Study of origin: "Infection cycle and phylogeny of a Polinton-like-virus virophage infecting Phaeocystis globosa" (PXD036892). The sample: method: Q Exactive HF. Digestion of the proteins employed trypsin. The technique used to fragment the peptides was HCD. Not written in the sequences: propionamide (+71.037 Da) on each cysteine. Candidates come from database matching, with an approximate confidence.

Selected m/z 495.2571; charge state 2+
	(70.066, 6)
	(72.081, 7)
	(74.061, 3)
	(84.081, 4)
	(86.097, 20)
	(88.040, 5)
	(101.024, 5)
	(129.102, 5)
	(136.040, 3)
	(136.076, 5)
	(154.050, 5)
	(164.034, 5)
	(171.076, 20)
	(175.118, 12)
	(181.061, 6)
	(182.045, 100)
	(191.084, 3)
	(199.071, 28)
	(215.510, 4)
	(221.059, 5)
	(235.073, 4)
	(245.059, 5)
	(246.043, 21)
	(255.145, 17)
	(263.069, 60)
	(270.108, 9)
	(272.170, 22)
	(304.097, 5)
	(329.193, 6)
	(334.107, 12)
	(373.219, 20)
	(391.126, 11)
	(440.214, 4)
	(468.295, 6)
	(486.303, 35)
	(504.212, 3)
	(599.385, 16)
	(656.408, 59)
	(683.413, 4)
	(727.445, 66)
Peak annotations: 727.445 y_7, 263.069 b_2, 656.408 y_6, 486.303 y_4, 199.071 b_2-CH4SO, 272.170 y_2, 373.219 y_3, 86.097 Imm-L/I, 255.145 y_2-NH3, 599.385 y_5, 334.107 b_3, 175.118 y_1, 391.126 b_4, 270.108 b_3-CH4SO, 468.295 y_4-H2O, 70.066 Imm-P, 245.059 b_2-H2O, 88.040 a_1, 235.073 a_2, 440.214 b_5-CH4SO, 74.061 Imm-T, 504.212 b_5
Peptide candidates:
* DM[+15.9949]AGLLTPR, probability 0.99
PTMs: oxidation on M2
Calculated mass: 988.5012 Da
Precursor mass error: -1.5 ppm
Explained intensity: 66%
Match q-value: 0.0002